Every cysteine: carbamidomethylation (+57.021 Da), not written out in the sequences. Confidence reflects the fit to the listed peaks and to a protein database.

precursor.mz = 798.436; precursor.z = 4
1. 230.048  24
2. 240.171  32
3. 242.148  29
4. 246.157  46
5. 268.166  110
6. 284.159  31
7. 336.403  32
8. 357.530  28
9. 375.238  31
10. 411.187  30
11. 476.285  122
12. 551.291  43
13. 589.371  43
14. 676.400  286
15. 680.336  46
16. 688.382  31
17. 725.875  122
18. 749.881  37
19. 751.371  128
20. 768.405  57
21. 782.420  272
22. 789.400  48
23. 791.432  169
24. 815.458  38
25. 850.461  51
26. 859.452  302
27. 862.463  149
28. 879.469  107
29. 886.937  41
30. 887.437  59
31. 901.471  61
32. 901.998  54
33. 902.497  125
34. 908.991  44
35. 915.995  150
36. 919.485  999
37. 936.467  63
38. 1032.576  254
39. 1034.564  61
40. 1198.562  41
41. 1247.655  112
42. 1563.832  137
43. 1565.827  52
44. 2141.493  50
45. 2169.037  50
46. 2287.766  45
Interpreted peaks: 375.238 y3 +SLR | 476.285 y4 +T | 589.371 y5 +L | 676.400 y6 +S | 791.432 y7 +D | 862.463 y8 +A | 919.485 y9 +G | 1032.576 y10 +L | 1247.655 y12 +SQ | 551.291 b6 | 680.336 b7 +E | 751.371 b8 +A | 879.469 b9 +K | 725.875 b14++ | 1563.832 b15 +L | 782.420 b15++ | 859.452 b17++ +PG | 915.995 b18++ +I | 901.471 y9-H2O | 268.166 b3-H2O | 850.461 b17-H2O++ | 242.148 internal QL
Possible sequences:
#1 AITGHAEAKPITEMLPGILSQLGADSLTSLR (99%)
Chemical formula: C139H236N38O45S | Intensity explained: 77% | Bond coverage: 17 of 30 | Taxon: Homo sapiens | Observed mass: 3189.715 Da | Residues whose order the peaks leave open: A1-A6, P10-M14, P16-G17, S20-Q21, S29-R31

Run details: Taxonomy: Homo sapiens. Conditions of this sample: material: cultured colon cancer cells; method: Q Exactive LC-MS/MS. Ions fragmented via HCD.